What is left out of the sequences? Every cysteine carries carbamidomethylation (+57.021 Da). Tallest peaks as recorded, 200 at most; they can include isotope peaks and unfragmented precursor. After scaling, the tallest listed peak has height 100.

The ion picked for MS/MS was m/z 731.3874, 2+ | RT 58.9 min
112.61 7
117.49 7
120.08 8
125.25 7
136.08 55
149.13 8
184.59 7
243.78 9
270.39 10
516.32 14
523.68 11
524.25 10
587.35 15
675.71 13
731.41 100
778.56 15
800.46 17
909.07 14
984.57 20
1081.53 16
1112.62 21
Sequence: DAYQALNVAGQAIK
P(correct): 0.90
Modified residues: none
Bond coverage: 4 of 13
Observed mass: 1460.760 Da
Stretches of unproven order: D1-Q4, A5-L6, N7-V8, G10-K14
Assignments: imm. Y at 136.08, y5 at 516.32, y6 at 587.35, y8 at 800.46, y10 at 984.57

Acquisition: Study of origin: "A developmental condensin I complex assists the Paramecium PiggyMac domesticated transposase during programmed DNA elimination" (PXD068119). The sample analysed here came from Paramecium tetraurelia. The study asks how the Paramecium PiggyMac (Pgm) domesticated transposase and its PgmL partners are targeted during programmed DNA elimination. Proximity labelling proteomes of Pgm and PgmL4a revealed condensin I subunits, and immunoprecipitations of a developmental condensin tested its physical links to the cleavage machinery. enzyme=trypsin. Spectra from timsTOF Pro 2.